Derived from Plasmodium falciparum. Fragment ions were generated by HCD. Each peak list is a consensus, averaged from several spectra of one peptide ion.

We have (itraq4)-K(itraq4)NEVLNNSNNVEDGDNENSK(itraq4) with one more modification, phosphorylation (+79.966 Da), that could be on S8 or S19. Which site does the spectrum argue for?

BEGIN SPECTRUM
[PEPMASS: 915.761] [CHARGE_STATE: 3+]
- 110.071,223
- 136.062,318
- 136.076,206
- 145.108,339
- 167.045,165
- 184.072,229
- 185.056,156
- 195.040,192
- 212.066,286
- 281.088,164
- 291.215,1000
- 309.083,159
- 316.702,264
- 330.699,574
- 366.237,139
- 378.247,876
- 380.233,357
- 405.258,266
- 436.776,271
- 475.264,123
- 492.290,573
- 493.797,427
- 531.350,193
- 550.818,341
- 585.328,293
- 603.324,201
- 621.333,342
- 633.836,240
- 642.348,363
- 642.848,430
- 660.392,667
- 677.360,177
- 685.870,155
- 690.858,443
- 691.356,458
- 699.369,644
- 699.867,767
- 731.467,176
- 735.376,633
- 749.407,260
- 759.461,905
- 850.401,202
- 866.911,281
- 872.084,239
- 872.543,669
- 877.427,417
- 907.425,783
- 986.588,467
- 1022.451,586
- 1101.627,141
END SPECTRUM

The modified residue is S8: (itraq4)-K(itraq4)NEVLNNS(ph)NNVEDGDNENSK(itraq4). Looking at y2+ at 378.247, y5+ at 735.376 and y7+ at 907.425, the match is with S8, not with S19.

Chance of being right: 99%
Interpreted peaks:
291.215	y1+
378.247	y2+
492.290	y3+
621.333	y4+
735.376	y5+
850.401	y6+
907.425	y7+
1022.451	y8+
531.350	b2+
660.392	b3+
330.699	b3++
759.461	b4+
380.233	b4++
872.543	b5+
436.776	b5++
986.588	b6+
493.797	b6++
550.818	b7++
475.264	y3-NH3+
603.324	y4-H2O+
585.328	b8-H3PO4++
642.348	b9-H3PO4++
699.369	b10-H3PO4++
731.467	a4+
145.108	tag ion
642.848	b9-H3PO4++ iso1
699.867	b10-H3PO4++ iso1